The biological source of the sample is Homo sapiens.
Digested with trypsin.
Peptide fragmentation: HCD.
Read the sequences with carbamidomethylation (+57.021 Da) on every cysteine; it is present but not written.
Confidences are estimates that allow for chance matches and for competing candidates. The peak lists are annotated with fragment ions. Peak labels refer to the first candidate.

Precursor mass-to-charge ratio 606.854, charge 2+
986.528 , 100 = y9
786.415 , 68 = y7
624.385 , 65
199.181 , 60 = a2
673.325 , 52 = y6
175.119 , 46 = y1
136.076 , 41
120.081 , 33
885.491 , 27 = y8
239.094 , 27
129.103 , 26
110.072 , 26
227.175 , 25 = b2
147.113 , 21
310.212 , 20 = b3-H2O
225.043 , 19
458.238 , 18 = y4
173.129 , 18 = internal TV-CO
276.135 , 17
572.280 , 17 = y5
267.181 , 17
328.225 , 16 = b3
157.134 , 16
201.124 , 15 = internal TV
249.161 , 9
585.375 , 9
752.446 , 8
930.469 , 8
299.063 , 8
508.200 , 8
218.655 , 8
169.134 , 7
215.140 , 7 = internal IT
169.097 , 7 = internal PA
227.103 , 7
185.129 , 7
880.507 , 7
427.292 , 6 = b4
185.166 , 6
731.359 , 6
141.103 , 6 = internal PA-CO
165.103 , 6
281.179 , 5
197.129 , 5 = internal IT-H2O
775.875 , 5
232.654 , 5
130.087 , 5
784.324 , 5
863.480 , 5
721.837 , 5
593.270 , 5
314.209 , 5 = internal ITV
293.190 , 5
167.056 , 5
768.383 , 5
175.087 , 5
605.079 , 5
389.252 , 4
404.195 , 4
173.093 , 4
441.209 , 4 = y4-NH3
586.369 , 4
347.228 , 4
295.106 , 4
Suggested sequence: IITVLTNPADR
Estimated probability: 0.99
Mods: none; Molecular formula: C53H93N15O17; Explained intensity: 51%; Bonds covered: 7 of 10; Protein: Bifunctional heparan sulfate N-deacetylase/N-sulfotransferase 2 (NDST2, P52849); Species: Homo sapiens; Neutral mass: 1211.693 Da